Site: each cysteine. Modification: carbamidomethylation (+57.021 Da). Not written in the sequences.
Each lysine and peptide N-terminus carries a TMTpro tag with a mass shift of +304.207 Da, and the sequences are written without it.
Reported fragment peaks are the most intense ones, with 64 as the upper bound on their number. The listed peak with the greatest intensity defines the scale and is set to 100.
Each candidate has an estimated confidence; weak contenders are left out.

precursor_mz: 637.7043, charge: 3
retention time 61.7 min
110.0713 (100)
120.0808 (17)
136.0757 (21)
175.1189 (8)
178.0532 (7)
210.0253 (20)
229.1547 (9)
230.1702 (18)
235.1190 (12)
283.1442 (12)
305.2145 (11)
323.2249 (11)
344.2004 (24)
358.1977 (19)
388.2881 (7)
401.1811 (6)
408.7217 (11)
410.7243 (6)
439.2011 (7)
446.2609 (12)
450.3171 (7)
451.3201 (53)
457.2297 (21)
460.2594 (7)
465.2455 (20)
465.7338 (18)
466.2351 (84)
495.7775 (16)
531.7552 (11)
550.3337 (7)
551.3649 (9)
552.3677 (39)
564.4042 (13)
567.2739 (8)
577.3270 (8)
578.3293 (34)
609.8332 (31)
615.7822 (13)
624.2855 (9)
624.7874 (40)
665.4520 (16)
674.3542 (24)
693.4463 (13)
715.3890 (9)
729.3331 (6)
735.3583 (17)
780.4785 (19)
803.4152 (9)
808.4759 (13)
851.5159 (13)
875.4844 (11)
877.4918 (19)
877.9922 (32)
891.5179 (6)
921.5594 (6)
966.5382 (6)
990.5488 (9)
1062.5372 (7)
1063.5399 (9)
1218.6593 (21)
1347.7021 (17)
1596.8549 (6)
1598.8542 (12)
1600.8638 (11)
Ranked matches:
- RACQVALDEIK (secure, 99%)
Calculated mass: 1910.0905 Da
Precursor mass error: +0.3 ppm
Share of listed intensity explained: 23%
Cleavages seen: 7 of 10
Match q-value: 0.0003
Protein: Brefeldin A-inhibited guanine nucleotide-exchange protein 2 (Arfgef2, A2A5R2)
Position in protein: 34-44
Organism: Mus musculus
Ions assigned: whole tag at 305.21 | b4^2 at 410.72 | y1 at 451.32 | b5^2 at 460.26 | b6^2 at 495.78 | y2 at 564.40 | b8^2 at 609.83 | b9^2 at 674.35 | y3 at 693.45 | b4-17 at 803.42 | y4 at 808.48 | y5 at 921.56 | b6 at 990.55 | b8 at 1218.66 | b9 at 1347.70

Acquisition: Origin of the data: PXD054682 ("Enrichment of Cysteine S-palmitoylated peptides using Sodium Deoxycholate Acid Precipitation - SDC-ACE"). The study's record names Acyrthosiphon pisum and Mus musculus. Recorded for this sample: material: tissue membrane protein fraction (pooled TMT mix of six tissues); tmt channels: kidney, heart, brain, liver, brown adipose tissue, white adipose tissue (2 replicates each), tissue mixture; extract: SDC-ACE enriched de-palmitoylated peptides; method: TMTpro labelling, high pH RP fractionation, Orbitrap Exploris 480, HCD; fraction: high pH fraction 05. enzyme=trypsin. Fragmentation used: HCD.